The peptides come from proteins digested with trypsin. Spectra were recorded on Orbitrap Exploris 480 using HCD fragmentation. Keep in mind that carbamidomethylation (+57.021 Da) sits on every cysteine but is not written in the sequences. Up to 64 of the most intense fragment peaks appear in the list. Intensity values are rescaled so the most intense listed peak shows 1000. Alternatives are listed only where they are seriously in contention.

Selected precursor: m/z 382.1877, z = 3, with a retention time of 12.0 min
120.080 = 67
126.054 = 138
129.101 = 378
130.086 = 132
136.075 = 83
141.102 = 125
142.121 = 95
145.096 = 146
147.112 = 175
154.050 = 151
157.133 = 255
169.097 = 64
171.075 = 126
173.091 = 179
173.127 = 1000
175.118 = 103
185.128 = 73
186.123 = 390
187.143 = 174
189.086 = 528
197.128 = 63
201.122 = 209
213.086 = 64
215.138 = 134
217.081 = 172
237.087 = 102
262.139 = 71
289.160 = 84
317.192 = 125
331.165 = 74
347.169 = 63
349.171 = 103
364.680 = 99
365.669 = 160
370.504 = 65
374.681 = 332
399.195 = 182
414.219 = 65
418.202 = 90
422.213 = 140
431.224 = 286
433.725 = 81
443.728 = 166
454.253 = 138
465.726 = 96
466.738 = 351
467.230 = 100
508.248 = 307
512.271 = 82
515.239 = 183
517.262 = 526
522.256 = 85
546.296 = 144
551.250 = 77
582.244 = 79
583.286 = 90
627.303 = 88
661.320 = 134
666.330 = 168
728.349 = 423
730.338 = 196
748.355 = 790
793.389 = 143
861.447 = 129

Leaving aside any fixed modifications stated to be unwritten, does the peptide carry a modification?
Modifications to report: none.

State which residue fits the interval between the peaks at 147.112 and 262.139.
The match is aspartate (D): gap 115.027, residue mass 115.027.

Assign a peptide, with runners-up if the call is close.
SETVTDIHDK
Estimated confidence: confident

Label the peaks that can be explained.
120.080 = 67 ?
126.054 = 138 ?
129.101 = 378 y1-H2O
130.086 = 132 y1-NH3
136.075 = 83 ?
141.102 = 125 ?
142.121 = 95 ?
145.096 = 146 ?
147.112 = 175 y1
154.050 = 151 ?
157.133 = 255 ?
169.097 = 64 ?
171.075 = 126 ?
173.091 = 179 ?
173.127 = 1000 ?
175.118 = 103 ?
185.128 = 73 ?
186.123 = 390 ?
187.143 = 174 ?
189.086 = 528 a2
197.128 = 63 ?
201.122 = 209 ?
213.086 = 64 ?
215.138 = 134 ?
217.081 = 172 b2
237.087 = 102 ?
262.139 = 71 y2
289.160 = 84 ?
317.192 = 125 ?
331.165 = 74 ?
347.169 = 63 ?
349.171 = 103 ?
364.680 = 99 y6²⁺
365.669 = 160 ?
370.504 = 65 ?
374.681 = 332 ?
399.195 = 182 y3
414.219 = 65 y7²⁺
418.202 = 90 ?
422.213 = 140 ?
431.224 = 286 ?
433.725 = 81 ?
443.728 = 166 ?
454.253 = 138 ?
465.726 = 96 ?
466.738 = 351 ?
467.230 = 100 ?
508.248 = 307 ?
512.271 = 82 y4
515.239 = 183 ?
517.262 = 526 ?
522.256 = 85 ?
546.296 = 144 ?
551.250 = 77 ?
582.244 = 79 ?
583.286 = 90 ?
627.303 = 88 y5
661.320 = 134 ?
666.330 = 168 ?
728.349 = 423 y6
730.338 = 196 ?
748.355 = 790 ?
793.389 = 143 ?
861.447 = 129 ?

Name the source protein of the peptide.
Trafficking protein particle complex subunit 5 (trpp-5, Q9NA81), residues 39 to 48.

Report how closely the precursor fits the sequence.
We calculate m/z 382.1875, so the error is +0.4 ppm.